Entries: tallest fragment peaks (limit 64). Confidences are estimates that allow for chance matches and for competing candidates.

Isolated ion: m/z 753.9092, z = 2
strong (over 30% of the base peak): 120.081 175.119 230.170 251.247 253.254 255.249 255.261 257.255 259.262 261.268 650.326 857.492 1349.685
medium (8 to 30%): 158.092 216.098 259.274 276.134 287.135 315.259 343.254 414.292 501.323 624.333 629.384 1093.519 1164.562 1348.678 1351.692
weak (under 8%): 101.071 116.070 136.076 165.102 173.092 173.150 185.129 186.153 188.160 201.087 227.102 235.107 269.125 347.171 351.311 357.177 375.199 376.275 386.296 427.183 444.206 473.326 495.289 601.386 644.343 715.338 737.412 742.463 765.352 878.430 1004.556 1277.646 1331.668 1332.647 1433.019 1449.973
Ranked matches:
1. [+229.1629]-LASQLDFQAER [99%]
Modifications: a TMT 6/10/11-plex tag on the N-terminus
Calculated monoisotopic mass: 1505.8041 Da
Source protein: Nucleoprotein TPR (MGAL_10B042944, A0A8B6CXG1)
Residues: 710-720
Taxon: Mytilus galloprovincialis
Precursor neutral mass: 1505.804 Da
Order not shown by the fragments: A9-E10
Peak labels:
* 175.119 = y1+
* 375.199 = y3+
* 650.326 = y5+
* 765.352 = y6+
* 878.430 = y7+
* 1093.519 = y9+
* 1164.562 = y10+
* 343.254 = b1+
* 414.292 = b2+
* 501.323 = b3+
* 629.384 = b4+
* 742.463 = b5+
* 857.492 = b6+
* 1004.556 = b7+
* 158.092 = y1-NH3+
* 287.135 = y2-NH3+
* 315.259 = a1+
* 386.296 = a2+
* 473.326 = a3+
* 601.386 = a4+
* 347.171 = FQA internal
* 357.177 = QLD internal
* 444.206 = SQLD internal
* 101.071 = immonium Q
* 120.081 = immonium F
* 230.170 = whole tag

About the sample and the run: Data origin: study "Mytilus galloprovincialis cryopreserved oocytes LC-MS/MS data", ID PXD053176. Source organism: Mytilus galloprovincialis. Recorded for this sample: material: oocytes; multiplexed conditions: seawater control, DMSO 1.5 M, ethylene glycol 1.5 M, each cryoprotectant with flash freezing or monitored slow freezing; fraction: 4. The peptides come from proteins digested with trypsin. Instrument: LTQ Orbitrap Elite.